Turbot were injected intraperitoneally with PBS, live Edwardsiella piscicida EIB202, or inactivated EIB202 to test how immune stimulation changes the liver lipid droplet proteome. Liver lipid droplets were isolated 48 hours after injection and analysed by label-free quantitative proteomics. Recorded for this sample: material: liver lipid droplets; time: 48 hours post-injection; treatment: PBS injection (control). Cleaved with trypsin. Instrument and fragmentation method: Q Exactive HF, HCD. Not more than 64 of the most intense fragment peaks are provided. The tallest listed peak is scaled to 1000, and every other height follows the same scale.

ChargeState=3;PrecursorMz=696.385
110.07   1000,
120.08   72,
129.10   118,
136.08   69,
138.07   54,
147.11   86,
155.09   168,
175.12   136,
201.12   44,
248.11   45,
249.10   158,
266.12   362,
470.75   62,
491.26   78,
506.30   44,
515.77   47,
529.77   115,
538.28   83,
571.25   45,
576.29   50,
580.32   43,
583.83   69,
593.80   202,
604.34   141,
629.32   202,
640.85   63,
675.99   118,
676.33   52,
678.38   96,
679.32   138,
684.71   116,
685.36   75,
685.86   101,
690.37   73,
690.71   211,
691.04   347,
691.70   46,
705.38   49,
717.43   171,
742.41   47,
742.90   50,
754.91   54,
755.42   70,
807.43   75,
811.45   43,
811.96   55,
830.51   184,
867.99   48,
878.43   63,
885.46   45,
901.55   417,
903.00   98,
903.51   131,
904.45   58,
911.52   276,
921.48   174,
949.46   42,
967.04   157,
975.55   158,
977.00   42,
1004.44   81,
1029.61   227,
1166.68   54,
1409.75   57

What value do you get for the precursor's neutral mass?
Take the m/z, subtract 1.00728, multiply what remains by 3, and you get 2086.133 Da.

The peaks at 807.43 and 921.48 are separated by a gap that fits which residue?
It works out to 114.05, which fits asparagine (N) (residue mass 114.04).

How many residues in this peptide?
It has 18 residues.

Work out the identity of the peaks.
110.07 is immonium H, 175.12 is y1+, 201.12 is internal SL, 248.11 is b2-H2O+, 249.10 is b2-NH3+, 266.12 is b2+, 491.26 is y4+, 506.30 is y9-H2O++, 529.77 is b9++, 583.83 is y10++, 593.80 is b10++, 604.34 is y5+, 629.32 is b11++, 640.85 is y11++, 685.86 is b12++, 690.71 is p-NH3+++, 691.04 is p-NH3+++ iso1, 705.38 is y12++, 717.43 is y6+, 742.41 is b13++, 742.90 is b13++ iso1, 754.91 is y13++, 755.42 is y13++ iso1, 807.43 is b7+, 811.45 is y14++, 811.96 is y14++ iso1, 830.51 is y7+, 867.99 is y15++, 901.55 is y8+, 903.00 is y16-NH3++, 903.51 is y16-NH3++ iso1, 904.45 is b8-NH3+, 911.52 is y16++, 921.48 is b8+, 967.04 is y17-NH3++, 975.55 is y17++, 1029.61 is y9+, 1166.68 is y10+, 1409.75 is y12+

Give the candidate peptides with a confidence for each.
HQSLLVENHQALLLQTSR
P(correct): 99%

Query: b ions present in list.
b2, b7, b8, b9, b10, b11, b12 and b13.

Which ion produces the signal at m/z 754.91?
m/z 754.91 is y13++: the last 13 residues (VENHQALLLQTSR), charge 2+.

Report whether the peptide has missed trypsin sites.
Count: 0.

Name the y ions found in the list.
y1, y4, y5, y6, y7, y8, y9, y10, y11, y12, y13, y14, y15, y16 and y17.